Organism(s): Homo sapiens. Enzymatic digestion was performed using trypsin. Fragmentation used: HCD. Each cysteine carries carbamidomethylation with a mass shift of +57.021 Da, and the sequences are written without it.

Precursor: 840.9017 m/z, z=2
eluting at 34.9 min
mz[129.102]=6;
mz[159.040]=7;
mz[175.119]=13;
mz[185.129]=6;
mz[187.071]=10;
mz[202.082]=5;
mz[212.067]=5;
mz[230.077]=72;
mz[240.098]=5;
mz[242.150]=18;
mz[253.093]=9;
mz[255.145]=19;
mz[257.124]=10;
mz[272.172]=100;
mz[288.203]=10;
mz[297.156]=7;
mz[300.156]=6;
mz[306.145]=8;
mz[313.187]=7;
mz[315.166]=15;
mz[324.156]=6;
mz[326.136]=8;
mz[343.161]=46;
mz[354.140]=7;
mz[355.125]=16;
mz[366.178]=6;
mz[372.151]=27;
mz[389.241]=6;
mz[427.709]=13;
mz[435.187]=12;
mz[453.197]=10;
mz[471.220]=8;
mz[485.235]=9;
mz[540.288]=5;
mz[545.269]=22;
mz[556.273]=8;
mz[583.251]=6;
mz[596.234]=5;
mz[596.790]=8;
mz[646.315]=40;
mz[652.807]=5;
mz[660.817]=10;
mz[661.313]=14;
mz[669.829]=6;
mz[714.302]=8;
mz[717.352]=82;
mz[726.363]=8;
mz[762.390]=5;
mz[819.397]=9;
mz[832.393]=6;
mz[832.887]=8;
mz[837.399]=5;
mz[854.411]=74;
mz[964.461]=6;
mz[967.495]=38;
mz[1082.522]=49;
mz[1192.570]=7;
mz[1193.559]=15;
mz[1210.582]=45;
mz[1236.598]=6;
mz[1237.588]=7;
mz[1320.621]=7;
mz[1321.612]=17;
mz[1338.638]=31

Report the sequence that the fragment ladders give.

From precursor m/z 840.9017 and charge 2+, the neutral mass comes to 1679.789 Da.

y ions in order from the C-terminus, measured from water plus a proton (19.018):
y1 175.119: +156.101 = R
y2 272.172: +97.053 = P
y(n) 545.269: +273.097 = a gap that fits C(+57.02) + L/I, or S + W (order open)
y(n) 646.315: +101.046 = T
y(n) 717.352: +71.037 = A
y(n) 854.411: +137.059 = H
y(n) 967.495: +113.084 = L/I
y(n) 1082.522: +115.027 = D
y(n) 1210.582: +128.060 = Q
y(n) 1338.638: +128.056 = Q
Spacing between the final y ion and MH+: 342.16 = an open gap

The b ladder begins at 1.007 (a proton) and is read from the N-terminus:
b1 159.040: +158.033 = D with the terminal +43.01
b2 230.077: +71.037 = A
b3 343.161: +113.084 = L/I
b4 471.220: +128.059 = Q
b6 714.302: +243.082 = a gap that fits D + Q, or E + N, or G + W (order open)
b(n) 1193.559: +479.257 = an open gap

b 1193.559 plus y 545.269 differs from the neutral mass plus two protons by 57.02 = G
b 1193.559 plus y 272.172 differs from the neutral mass plus two protons by 216.07 = a gap that fits D + T, or E + S (order open)

Combined: (+43.01)-DALQQDLHATG<gap 216.07>PR. These steps give only the mass of each gap. L = Leu or Ile.

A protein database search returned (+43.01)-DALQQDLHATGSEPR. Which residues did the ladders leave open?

216.07: SE, 216.075 by calculation
Whole peptide: calculated 1679.786 Da, measured 1679.789.

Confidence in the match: 99%
Peak assignments:
  159.040 b1+
  175.119 y1+
  185.129 AL internal
  202.082 a2+
  212.067 b2-H2O+
  230.077 b2+
  242.150 LQ internal
  255.145 y2-NH3+
  257.124 QQ internal
  272.172 y2+
  313.187 ALQ internal
  315.166 a3+
  343.161 b3+
  366.178 DLH internal
  372.151 QQD internal
  427.709 y8++
  471.220 b4+
  485.235 LQQD internal
  545.269 y5+
  596.790 y11-H2O++
  646.315 y6+
  660.817 y12-H2O++
  661.313 y12-NH3++
  669.829 y12++
  714.302 b6+
  717.352 y7+
  726.363 y13++
  832.393 precursor-NH3++
  832.887 precursor-NH3++ isotope
  854.411 y8+
  967.495 y9+
  1082.522 y10+
  1192.570 y11-H2O+
  1193.559 b11+
  1210.582 y11+
  1320.621 y12-H2O+
  1321.612 y12-NH3+
  1338.638 y12+